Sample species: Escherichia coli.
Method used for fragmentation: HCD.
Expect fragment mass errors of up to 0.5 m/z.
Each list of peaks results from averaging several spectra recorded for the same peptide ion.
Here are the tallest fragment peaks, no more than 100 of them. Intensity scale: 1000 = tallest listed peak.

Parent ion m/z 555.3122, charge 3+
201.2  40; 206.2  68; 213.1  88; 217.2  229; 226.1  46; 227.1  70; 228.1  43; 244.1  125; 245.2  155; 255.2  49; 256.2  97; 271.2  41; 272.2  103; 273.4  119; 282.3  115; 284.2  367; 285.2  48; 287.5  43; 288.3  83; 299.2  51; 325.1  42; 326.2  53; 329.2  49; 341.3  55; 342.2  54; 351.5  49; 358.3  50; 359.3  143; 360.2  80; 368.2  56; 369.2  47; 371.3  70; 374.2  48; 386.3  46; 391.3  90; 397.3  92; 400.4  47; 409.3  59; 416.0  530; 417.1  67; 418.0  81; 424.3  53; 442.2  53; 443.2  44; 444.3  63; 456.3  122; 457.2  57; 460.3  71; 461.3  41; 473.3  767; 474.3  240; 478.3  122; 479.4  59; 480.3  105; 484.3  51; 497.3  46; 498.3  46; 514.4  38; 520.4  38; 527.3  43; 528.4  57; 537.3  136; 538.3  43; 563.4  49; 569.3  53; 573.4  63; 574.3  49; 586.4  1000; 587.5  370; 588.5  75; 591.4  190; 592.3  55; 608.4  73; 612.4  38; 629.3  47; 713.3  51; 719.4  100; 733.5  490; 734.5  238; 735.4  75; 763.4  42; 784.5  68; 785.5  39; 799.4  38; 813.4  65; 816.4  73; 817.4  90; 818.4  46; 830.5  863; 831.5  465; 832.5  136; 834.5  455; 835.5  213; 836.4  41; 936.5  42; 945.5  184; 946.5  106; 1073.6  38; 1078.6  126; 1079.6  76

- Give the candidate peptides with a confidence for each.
  * AKGQSL[Label:13C(6)]QDPFLNALR, probability 0.99

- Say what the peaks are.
  288.3 is y2, 359.3 is y3, 473.3 is y4, 586.4 is y5, 733.5 is y6, 830.5 is y7, 416.0 is y7 2+, 945.5 is y8, 1073.6 is y9, 537.3 is y9 2+, 591.4 is b6, 719.4 is b7, 834.5 is b8, 418.0 is b8 2+, 1078.6 is b10, 271.2 is y2-NH3, 341.3 is y3-H2O, 456.3 is y4-NH3, 569.3 is y5-NH3, 368.2 is b4-NH3, 573.4 is b6-H2O, 817.4 is b8-NH3, 474.3 is y4 13C, 587.5 is y5 13C, 592.3 is b6 13C, 734.5 is y6 13C, 818.4 is b8-NH3 13C, 831.5 is y7 13C, 835.5 is b8 13C, 946.5 is y8 13C, 1079.6 is b10 13C

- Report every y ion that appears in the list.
  y2, y3, y4, y5, y6, y7, y8 and y9.

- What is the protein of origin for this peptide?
  RNA-binding protein Hfq (hfq, P0A6X3), residues 2 to 16.

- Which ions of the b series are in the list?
  b6, b7, b8 and b10.

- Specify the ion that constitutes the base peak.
  The peak at m/z 586.4 is assigned to y5, which represents the last 5 residues (LNALR), charge 1+.